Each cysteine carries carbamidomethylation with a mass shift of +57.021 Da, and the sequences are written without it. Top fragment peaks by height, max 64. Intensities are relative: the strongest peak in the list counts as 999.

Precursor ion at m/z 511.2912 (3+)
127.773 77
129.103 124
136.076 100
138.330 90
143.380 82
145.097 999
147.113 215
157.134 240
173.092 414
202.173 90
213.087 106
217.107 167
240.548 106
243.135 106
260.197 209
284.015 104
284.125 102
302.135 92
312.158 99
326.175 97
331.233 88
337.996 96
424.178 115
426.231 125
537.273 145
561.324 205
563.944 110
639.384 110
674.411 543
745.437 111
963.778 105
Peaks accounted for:
* 129.103 = y1-H2O
* 145.097 = a2
* 147.113 = y1
* 173.092 = b2
* 243.135 = int(IE)
* 260.197 = y2
* 284.125 = int(ETA-H2O)
* 302.135 = int(ETA)
* 331.233 = y3
* 561.324 = y5
* 674.411 = y6
* 745.437 = y7
Rank 1: TAIESALTALETALK
Assignment confidence: high, 98%
PTMs: none; Elemental formula: C67H118N16O24; Theoretical neutral mass: 1530.8505 Da; Matched intensity: 60%; Backbone bonds with an ion: 7 of 14; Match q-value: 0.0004; Neutral mass: 1530.852 Da; Stretches of unproven order: T1-A2, I3-T8, E11-T12

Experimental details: Proteolysis was carried out with trypsin.